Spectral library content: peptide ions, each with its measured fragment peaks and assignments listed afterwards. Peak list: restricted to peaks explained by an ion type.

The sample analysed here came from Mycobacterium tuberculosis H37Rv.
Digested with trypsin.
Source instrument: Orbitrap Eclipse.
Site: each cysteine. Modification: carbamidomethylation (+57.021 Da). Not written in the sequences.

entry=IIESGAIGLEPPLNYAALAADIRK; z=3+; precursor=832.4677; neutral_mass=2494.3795
# | ProductMz | Rel. Int. | assignment
--- | --- | --- | ---
1 | 136.075 | 115 | immonium Y
2 | 199.180 | 322 | a2
3 | 227.175 | 114 | b2
4 | 242.150 | 58 | internal-GAI
5 | 325.187 | 62 | internal-PLN
6 | 345.142 | 95 | internal-ESGA
7 | 416.299 | 404 | y3
8 | 422.240 | 64 | internal-PPLN
9 | 553.297 | 60 | b6-H2O
10 | 571.308 | 105 | b6
11 | 602.363 | 53 | y5
12 | 673.398 | 142 | y6
13 | 748.420 | 59 | y14-NH3^2+
14 | 756.932 | 999 | y14^2+
15 | 786.484 | 94 | y7
16 | 812.447 | 60 | y15-H2O^2+
17 | 857.518 | 135 | y8
18 | 928.557 | 176 | y9
19 | 1091.618 | 116 | y10
20 | 1205.670 | 92 | y11
21 | 1206.663 | 93 | y11 M+1
22 | 1415.791 | 118 | y13
23 | 1512.856 | 165 | y14
END
P(correct): 99%